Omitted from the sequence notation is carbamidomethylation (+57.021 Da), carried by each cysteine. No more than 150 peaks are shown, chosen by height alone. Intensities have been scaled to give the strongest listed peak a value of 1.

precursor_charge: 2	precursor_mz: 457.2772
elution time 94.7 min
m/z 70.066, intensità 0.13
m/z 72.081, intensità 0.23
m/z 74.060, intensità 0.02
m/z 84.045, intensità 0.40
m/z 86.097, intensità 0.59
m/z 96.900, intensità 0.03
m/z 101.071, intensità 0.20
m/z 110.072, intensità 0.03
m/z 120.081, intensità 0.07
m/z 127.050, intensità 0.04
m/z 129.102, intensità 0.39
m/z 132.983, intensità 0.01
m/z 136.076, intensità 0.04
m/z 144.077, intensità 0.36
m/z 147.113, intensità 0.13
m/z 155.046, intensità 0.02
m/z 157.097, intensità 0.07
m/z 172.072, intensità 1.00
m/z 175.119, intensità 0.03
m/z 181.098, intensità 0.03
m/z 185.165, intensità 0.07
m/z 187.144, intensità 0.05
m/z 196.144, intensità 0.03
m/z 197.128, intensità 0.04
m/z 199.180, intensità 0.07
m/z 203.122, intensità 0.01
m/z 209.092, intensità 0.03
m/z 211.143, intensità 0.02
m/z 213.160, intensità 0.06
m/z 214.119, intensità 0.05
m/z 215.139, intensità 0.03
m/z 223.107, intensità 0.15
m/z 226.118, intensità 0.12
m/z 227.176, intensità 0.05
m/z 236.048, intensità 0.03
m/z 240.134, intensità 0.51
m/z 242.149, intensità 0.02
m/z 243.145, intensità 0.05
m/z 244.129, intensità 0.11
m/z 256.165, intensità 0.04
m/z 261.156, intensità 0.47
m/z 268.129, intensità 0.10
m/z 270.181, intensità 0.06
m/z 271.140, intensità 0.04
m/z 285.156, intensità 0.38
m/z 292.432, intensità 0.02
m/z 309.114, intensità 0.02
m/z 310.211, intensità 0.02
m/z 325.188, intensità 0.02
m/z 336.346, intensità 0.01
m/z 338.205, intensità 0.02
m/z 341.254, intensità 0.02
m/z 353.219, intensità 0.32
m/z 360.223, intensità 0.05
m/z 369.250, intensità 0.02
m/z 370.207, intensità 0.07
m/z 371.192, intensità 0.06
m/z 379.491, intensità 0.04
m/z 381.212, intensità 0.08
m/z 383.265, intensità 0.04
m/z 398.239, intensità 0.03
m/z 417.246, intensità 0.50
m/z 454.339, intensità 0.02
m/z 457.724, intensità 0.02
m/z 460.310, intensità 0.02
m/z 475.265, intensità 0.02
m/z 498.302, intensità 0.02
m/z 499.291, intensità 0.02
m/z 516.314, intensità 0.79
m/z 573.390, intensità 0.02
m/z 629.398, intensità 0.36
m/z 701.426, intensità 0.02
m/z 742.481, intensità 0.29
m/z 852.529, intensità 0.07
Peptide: [Carbamyl]-QLIVGVNK
Estimated probability: 90%
Modified residues: carbamylation on the N-terminus | Chemical formula: C40H72N12O12 | Error: +0.6 ppm | Bond coverage: 7 of 7 | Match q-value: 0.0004 | Order taken from the database: none
Assigned peaks: immonium V 72.081, immonium Q-NH3 84.045, immonium L/I 86.097, immonium Q 101.071, y1-H2O 129.102, a1 144.077, y1 147.113, int(VG) 157.097, b1 172.072, int(IV-CO) 185.165, int(LI-CO) 199.180, int(IV) 213.160, int(VN) 214.119, int(LI) 227.176, y2-H2O 243.145, y2-NH3 244.129, int(VGV) 256.165, y2 261.156, b2-NH3 268.129, int(IVG) 270.181, int(GVN) 271.140, b2 285.156, y3 360.223, int(IVGV) 369.250, int(VGVN) 370.207, b3-NH3 381.212, int(LIVG) 383.265, b3 398.239, y4 417.246, y5-NH3 499.291, y5 516.314, y6 629.398, y7 742.481

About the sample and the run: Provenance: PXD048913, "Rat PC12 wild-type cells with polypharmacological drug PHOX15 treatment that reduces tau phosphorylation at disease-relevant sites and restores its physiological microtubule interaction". Organism(s): Rattus norvegicus. The study tests whether the 2-phenyloxazole compound PHOX15, which inhibits tau aggregation and the tau kinases GSK3β and Cdk5, changes protein levels and phosphorylation in neuronal cells. Neuronally differentiated rat PC12 cells were treated with PHOX15 or DMSO carrier and analysed by label-free proteomics and TiO2-enriched phosphoproteomics. Peptides were generated by digestion with trypsin. Instrument: Q Exactive.